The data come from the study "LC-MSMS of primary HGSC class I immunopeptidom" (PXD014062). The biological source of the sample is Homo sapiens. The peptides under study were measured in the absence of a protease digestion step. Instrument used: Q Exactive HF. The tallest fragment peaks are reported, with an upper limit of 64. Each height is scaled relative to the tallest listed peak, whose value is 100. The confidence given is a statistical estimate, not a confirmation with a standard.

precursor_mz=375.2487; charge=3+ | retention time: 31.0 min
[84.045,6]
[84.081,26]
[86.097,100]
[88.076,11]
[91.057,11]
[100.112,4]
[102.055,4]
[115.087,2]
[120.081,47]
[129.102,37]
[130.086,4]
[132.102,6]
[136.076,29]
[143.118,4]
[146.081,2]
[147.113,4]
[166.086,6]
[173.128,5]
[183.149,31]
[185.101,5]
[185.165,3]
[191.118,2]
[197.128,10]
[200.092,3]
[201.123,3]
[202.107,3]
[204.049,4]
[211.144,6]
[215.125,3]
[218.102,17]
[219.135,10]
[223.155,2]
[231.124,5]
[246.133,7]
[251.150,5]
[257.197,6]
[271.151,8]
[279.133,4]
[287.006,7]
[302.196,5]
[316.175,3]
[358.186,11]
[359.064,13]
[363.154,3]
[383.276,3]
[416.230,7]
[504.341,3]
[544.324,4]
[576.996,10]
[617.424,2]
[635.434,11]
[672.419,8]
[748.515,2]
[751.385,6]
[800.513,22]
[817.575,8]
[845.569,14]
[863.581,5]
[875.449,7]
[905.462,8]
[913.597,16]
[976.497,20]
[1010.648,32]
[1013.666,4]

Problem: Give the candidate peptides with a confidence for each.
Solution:
1. LPIKKKHLF (prob. 0.99)

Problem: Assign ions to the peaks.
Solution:
166.086,y1
416.230,y3
544.324,y4
672.419,y5
800.513,y6
913.597,y7
1010.648,y8
211.144,b2
845.569,b7
183.149,a2
817.575,a7
223.155,HL-CO internal
251.150,HL internal
257.197,KK internal
84.081,imm. K-NH3
86.097,imm. L/I
120.081,imm. F

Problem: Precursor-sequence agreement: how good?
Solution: The theoretical m/z is 375.2499, which gives an error of -3.1 ppm.

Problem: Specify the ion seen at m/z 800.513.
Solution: The annotation at m/z 800.513 is y6, which stands for the last 6 residues (KKKHLF), charge 1+.